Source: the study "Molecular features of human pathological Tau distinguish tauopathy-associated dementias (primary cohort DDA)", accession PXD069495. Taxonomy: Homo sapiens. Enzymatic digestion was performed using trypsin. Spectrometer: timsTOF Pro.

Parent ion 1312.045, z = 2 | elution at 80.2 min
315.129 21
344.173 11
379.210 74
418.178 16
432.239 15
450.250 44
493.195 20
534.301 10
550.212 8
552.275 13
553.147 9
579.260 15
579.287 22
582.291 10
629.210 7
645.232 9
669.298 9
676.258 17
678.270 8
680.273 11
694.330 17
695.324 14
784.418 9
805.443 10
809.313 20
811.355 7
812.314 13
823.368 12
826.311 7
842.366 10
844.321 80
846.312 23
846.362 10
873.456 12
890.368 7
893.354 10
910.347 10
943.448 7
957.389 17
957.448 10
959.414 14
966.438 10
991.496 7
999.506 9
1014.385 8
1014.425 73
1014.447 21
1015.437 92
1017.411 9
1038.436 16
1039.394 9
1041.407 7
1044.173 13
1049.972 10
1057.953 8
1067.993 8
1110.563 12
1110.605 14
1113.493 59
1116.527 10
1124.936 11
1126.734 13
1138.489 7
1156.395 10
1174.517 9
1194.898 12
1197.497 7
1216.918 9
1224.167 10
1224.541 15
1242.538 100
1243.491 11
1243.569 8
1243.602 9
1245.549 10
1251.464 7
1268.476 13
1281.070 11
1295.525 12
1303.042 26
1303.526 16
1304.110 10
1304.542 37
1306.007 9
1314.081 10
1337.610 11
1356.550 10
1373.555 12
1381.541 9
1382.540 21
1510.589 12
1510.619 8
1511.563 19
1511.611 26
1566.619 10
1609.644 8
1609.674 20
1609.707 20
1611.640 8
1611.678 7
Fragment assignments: 379.210 is y3, 450.250 is y4, 579.287 is y5, 844.321 is y7, 1014.425 is y9, 1113.493 is y10, 1242.538 is y11, 493.195 is b4, 550.212 is b5, 678.270 is b6, 809.313 is b7, 910.347 is b8, 1039.394 is b9, 1268.476 is b11, 1381.541 is b12, 1510.589 is b13, 1609.674 is b14, 826.311 is y7-18, 1224.541 is y11-18, 1337.610 is y12-18, 1251.464 is b11-17, 1303.042 is parent-18^2, 1303.526 is parent-17^2, 315.129 is EGQ internal, 1015.437 is y9 M+1
Top hit: ESFEGQMTEDNIEVGIC[Trioxidation]NEAGFR (highly likely, 85%)
Theoretical neutral mass: 2622.0850 Da | From protein: Proteasome subunit alpha type-2 (PSMA2, P25787) | Protein positions: 197-219 | Stretches of unproven order: E1-E4, D10-N11, G15-I16, C17-N18, G21-R23